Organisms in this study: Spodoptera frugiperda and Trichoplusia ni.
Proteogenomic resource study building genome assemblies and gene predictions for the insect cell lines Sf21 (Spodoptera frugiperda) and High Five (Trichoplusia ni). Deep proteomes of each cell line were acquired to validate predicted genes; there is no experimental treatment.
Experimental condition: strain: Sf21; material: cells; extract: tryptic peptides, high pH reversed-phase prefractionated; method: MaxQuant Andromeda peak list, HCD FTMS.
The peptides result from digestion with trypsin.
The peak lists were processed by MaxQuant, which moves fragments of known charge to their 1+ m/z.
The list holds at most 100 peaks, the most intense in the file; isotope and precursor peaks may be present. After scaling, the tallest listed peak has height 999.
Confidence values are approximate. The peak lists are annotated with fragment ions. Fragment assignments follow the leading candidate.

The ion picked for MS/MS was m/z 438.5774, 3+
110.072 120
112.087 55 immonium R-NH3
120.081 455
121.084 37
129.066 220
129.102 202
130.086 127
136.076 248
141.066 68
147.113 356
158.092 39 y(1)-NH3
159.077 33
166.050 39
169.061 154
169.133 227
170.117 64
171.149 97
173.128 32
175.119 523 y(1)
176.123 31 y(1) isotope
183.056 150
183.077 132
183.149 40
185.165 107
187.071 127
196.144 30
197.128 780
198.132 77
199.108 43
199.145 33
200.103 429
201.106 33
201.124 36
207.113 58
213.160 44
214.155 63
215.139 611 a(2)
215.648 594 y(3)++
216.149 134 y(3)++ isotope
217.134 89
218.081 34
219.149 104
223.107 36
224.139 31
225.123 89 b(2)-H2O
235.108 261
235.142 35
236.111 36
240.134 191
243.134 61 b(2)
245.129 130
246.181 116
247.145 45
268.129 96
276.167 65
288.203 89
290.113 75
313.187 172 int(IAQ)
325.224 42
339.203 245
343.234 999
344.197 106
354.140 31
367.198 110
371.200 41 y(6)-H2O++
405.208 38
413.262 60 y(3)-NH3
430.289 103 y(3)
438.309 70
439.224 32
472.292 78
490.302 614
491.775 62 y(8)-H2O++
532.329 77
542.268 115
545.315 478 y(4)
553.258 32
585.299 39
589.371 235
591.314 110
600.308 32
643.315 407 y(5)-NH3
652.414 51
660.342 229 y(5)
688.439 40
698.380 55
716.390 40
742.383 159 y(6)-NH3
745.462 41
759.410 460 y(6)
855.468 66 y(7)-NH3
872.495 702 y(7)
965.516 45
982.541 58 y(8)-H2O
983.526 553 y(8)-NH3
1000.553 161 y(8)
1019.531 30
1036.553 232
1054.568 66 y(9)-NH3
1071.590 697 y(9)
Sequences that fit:
  EIAQLVDDVRR - high
PTMs: none
Chemical formula: C55H96N18O19
Calculated monoisotopic mass: 1312.7099 Da
Mass error: +0.3 ppm
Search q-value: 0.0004
Protein: Homeobox protein cut isoform X1 (LOC118274534, A0A9R0EP21)
Observed mass: 1312.710 Da